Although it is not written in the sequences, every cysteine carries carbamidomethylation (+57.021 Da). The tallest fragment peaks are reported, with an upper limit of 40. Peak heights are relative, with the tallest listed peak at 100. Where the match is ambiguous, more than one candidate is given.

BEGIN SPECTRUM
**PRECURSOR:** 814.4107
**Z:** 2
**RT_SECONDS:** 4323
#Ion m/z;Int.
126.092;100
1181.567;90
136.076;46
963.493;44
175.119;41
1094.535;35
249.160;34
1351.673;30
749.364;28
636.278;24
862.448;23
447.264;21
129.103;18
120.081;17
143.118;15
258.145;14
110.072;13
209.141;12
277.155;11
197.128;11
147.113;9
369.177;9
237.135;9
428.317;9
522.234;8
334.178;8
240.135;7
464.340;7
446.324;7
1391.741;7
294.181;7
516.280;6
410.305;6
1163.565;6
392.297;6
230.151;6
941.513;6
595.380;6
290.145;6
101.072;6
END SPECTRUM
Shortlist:
* LYK(+42.01)SMTLLNTMDR | weak, 55%
* (+42.01)-LYKSMTLLNTMDR | weak, 45%
Positional isomers that this scan does not fully resolve.
Organism: Homo sapiens; Neutral mass: 1626.807 Da
Marked peaks (first sequence):
175.119  y1 +R
290.145  y2 +D
522.234  y4 +TM
636.278  y5 +N
749.364  y6 +L
862.448  y7 +L
963.493  y8 +T
1094.535  y9 +M
1181.567  y10 +S
1351.673  y11 +K(+42.01)
277.155  b2 +LY
447.264  b3 +K(+42.01)
1163.565  y10-H2O
516.280  b4-H2O
249.160  a2
230.151  internal-K(+42.01)S-CO
240.135  internal-K(+42.01)S-H2O
258.145  internal-K(+42.01)S
334.178  internal-YK(+42.01)
126.092  imm. K(ac)-NH3
136.076  imm. Y
143.118  imm. K(ac)

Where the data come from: Sample origin: Homo sapiens. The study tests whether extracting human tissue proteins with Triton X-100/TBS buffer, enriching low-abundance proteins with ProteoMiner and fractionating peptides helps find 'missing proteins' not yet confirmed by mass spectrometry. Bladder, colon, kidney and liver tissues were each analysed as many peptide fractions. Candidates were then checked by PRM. Proteolysis was carried out with trypsin. These are HCD spectra.